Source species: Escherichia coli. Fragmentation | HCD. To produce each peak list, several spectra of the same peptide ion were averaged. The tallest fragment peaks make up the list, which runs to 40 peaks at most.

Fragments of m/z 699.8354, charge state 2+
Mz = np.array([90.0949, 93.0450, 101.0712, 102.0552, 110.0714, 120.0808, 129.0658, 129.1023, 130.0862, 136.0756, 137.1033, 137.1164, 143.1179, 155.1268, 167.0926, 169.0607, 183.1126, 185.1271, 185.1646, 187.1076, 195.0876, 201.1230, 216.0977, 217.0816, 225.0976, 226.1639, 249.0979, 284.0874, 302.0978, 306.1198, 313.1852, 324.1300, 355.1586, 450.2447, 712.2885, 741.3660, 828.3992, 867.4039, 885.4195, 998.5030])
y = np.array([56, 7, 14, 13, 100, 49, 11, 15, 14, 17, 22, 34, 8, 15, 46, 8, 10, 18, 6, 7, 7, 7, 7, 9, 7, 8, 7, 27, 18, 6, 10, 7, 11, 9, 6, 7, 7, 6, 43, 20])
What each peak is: 185.1271 [y1] | 313.1852 [y3] | 450.2447 [y4] | 741.3660 [y6] | 828.3992 [y7] | 885.4195 [y8] | 998.5030 [y9] | 302.0978 [b3] | 867.4039 [y8-18] | 169.0607 [b2-18] | 284.0874 [b3-18] | 102.0552 [a1] | 129.0658 [int GA] | 167.0926 [int HG-28] | 195.0876 [int HG] | 101.0712 [imm(Q)] | 110.0714 [imm(H)] | 136.0756 [imm(Y)]
Ranked matches: {"EGDVLGSYQHGAR[+10.0083]": "99%"}
Elemental formula: C52[13C]6H89N15[15N]4O21 | Calculated mass: 1397.6563 Da | Protein: Elongation factor Ts (tsf, P0A6P1) | Location: 139-151 | Organism: Escherichia coli | Residues whose order the peaks leave open: E1-D3, Y8-Q9, G11-A12